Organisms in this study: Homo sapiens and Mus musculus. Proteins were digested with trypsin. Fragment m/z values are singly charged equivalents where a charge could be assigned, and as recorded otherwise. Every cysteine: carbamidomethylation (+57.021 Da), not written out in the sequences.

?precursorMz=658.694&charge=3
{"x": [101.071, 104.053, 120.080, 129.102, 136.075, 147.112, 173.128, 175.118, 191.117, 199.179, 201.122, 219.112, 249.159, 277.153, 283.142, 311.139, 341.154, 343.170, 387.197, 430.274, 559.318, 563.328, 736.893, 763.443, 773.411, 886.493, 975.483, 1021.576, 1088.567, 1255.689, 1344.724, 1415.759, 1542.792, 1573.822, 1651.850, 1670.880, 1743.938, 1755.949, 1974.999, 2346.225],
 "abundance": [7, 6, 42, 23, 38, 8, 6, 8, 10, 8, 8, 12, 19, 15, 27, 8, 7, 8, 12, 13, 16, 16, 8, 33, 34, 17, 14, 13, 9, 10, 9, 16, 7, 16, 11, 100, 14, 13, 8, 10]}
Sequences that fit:
- FAANINKESIIDVEGVVR (prob. 90%)
Molecular formula: C87H144N24O28
Explained intensity: 28%
Bonds covered: 7 of 17
From protein: Aspartate--tRNA ligase, cytoplasmic (Dars1, Q922B2)
Protein positions: 104-121
Precursor neutral mass: 1973.060 Da
Fragment matches: 120.080: F immonium, 773.411: y7, 886.493: y8, 559.318: y5, 975.483: b9, 430.274: y4, 1755.949: y16, 219.112: b2, 191.117: a2, 1088.567: b10, 175.118: y1